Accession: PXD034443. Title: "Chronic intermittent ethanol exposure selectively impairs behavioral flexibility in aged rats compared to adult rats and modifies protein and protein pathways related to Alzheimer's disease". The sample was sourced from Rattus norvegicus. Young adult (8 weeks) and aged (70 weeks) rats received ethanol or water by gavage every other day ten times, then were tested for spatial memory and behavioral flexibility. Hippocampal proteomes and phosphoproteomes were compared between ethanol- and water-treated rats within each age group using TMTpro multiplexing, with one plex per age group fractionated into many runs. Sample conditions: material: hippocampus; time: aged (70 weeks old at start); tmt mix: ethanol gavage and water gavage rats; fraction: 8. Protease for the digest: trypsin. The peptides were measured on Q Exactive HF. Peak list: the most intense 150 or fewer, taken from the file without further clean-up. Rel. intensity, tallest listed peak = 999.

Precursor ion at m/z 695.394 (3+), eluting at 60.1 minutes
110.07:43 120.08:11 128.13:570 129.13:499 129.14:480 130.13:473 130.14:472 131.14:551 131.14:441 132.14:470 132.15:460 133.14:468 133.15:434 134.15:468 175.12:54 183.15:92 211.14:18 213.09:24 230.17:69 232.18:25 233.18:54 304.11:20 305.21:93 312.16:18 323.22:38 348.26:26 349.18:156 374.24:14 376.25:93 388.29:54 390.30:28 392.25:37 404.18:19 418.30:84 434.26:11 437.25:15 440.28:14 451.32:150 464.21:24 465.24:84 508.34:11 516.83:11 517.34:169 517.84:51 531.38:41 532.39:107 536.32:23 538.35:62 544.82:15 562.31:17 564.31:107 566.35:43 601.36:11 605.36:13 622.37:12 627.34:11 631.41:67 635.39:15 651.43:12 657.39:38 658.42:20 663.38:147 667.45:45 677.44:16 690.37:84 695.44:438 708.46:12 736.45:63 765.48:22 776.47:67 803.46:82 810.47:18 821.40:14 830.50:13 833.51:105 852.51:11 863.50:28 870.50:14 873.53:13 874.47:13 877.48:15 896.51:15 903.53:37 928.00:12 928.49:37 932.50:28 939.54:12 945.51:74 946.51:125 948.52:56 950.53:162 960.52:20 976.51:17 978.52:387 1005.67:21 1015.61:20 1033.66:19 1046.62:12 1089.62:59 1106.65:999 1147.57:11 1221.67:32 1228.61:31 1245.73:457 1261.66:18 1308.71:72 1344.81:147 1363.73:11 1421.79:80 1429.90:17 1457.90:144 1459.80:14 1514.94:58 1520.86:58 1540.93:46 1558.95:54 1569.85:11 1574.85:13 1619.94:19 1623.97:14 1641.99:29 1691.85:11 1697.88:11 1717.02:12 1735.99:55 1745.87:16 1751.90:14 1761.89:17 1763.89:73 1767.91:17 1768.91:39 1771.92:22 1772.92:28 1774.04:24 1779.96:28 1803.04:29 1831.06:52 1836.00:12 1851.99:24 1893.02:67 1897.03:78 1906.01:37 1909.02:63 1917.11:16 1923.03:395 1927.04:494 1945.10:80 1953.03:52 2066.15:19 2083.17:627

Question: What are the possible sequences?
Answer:
1. (+304.21)-C(+57.02)VVLSDPLK(+304.21)DSSR 0.99

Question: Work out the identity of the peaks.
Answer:
y1 175.12
y3 349.18
y4 464.21
y5 896.51
y7 1106.65
y8 1221.67
y9 1308.71
y10 1421.79
y11 1520.86
y12 1619.94
y12^2 810.47
b1 465.24
b2 564.31
b3 663.38
b4 776.47
b5 863.50
b6 978.52
b10 1735.99
y7-17 1089.62
y7-18^2 544.82
b6-18 960.52
b12-17 1893.02
a1 437.25
a2 536.32
a3 635.39
a6 950.53
intact tag 305.21
reporter 128.13
reporter 129.13
reporter 129.14
reporter 130.13
reporter 130.14
reporter 131.14
reporter 131.14
reporter 132.14
reporter 132.15
reporter 133.14
reporter 133.15
reporter 134.15

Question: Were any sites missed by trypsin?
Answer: 1 in total, after K9.

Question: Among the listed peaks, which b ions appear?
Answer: b1, b2, b3, b4, b5, b6 and b10.

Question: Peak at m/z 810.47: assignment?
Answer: The annotation at m/z 810.47 is y12^2, which stands for the last 12 residues (VVLSDPLKDSSR), charge 2+.

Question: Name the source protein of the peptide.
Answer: Trafficking protein particle complex subunit 10 (Trappc10, F1MAQ4), residues 162 to 174 (shared; other genes: 1).